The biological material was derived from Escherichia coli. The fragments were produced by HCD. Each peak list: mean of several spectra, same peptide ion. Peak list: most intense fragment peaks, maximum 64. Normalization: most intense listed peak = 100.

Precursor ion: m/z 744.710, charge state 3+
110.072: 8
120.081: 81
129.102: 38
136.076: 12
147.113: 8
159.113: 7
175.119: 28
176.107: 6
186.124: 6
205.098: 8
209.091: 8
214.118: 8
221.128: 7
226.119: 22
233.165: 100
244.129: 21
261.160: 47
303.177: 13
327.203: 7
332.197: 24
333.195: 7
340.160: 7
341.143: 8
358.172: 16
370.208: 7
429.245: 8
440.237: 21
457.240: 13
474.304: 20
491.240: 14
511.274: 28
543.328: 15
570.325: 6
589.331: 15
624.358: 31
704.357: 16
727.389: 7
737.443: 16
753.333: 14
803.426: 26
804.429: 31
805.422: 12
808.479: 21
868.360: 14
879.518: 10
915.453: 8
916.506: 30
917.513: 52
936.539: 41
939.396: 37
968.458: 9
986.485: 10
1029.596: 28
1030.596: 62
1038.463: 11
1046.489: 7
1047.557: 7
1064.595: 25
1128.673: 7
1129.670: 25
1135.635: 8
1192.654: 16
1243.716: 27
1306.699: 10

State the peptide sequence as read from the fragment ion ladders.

The precursor at m/z 744.710 with charge 3+ has a neutral mass of 2231.108 Da.

y ions, from the C-terminus, starting at water plus a proton (19.018):
y1 175.119: +156.101 = R
y2 303.177: +128.058 = Q
y3 440.237: +137.060 = H
y4 511.274: +71.037 = A
y5 624.358: +113.084 = L/I
y6 737.443: +113.085 = L/I
y7 808.479: +71.036 = A
y8 879.518: +71.039 = A
y9 936.539: +57.021 = G
y10 1064.595: +128.056 = Q
y11 1135.635: +71.040 = A
y12 1192.654: +57.019 = G
y13 1306.699: +114.045 = N
The last y ion falls 925.42 short of MH+, which corresponds to a gap (residues unknown)

Take a proton (1.007) as the start and read the b series from the N-terminus:
b2 261.160: +260.153 = a gap that may be F + L/I (this step gives no order)
b3 332.197: +71.037 = A

b 332.197 plus y 1306.699 differs from the neutral mass plus two protons by 594.23 = a gap (residues unknown)

Result: <gap 260.153>A<gap 594.23>NGAQGAALLAHQR, incomplete where a mass is shown. I and L are not distinguished.

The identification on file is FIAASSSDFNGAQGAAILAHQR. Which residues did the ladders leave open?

260.153: FI, 260.152 by calculation
594.23: ASSSDF, 594.229 by calculation
Whole peptide: calculated 2231.108 Da, measured 2231.108.

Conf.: confident, 99%
Peak assignments: 110.072 is immonium H | 120.081 is immonium F | 175.119 is y1 | 233.165 is a2 | 261.160 is b2 | 303.177 is y2 | 332.197 is b3 | 333.195 is b3 isotope | 440.237 is y3 | 511.274 is y4 | 624.358 is y5 | 727.389 is y14 2+ | 737.443 is y6 | 808.479 is y7 | 879.518 is y8 | 915.453 is y18 2+ | 936.539 is y9 | 986.485 is y20 2+ | 1064.595 is y10 | 1135.635 is y11 | 1192.654 is y12 | 1306.699 is y13